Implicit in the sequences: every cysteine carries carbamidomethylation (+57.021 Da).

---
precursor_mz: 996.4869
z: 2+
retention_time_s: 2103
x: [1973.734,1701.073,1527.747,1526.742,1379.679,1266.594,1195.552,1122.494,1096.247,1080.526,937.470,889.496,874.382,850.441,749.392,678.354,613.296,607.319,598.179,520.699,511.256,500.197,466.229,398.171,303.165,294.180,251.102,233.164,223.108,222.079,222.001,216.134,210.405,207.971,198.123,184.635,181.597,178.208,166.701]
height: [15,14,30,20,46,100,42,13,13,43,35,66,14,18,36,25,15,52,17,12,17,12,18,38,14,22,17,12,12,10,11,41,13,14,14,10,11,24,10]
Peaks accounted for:
mz,ion
198.12,b2-H2O
216.13,b2
223.11,internal-SY-CO
251.10,internal-SY
294.18,y2
303.17,b3
398.17,internal-SYF
466.23,b4
511.26,internal-SYFI
607.32,y5
613.30,b5
678.35,y6
749.39,y7
850.44,y8
937.47,y9
1080.53,y10
1195.55,y11
1266.59,y12
1379.68,y13
1526.74,y14
1527.75,y14 13C
Putative peptide: SKSYFIADE[Methyl]STAAGQQFK, highly likely, 90%
Bond coverage: 13 of 17; Protein match: Hypothetical lipoprotein (Fjoh_5006, A5F9W8); Order not fixed by the main ion series: S1-K2, G14-Q16, F17-K18

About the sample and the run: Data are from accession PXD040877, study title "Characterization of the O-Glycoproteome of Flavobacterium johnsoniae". The sample was taken from Flavobacterium johnsoniae UW101. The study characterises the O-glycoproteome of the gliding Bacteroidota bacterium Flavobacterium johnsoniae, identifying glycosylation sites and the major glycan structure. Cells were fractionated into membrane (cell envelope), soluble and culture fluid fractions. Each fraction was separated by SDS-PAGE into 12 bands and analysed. Conditions of this sample: strain: UW101; extract: SDS-PAGE gel bands, trypsin digest. The proteins underwent trypsin digestion. The mass spectrometer was Orbitrap Fusion Lumos.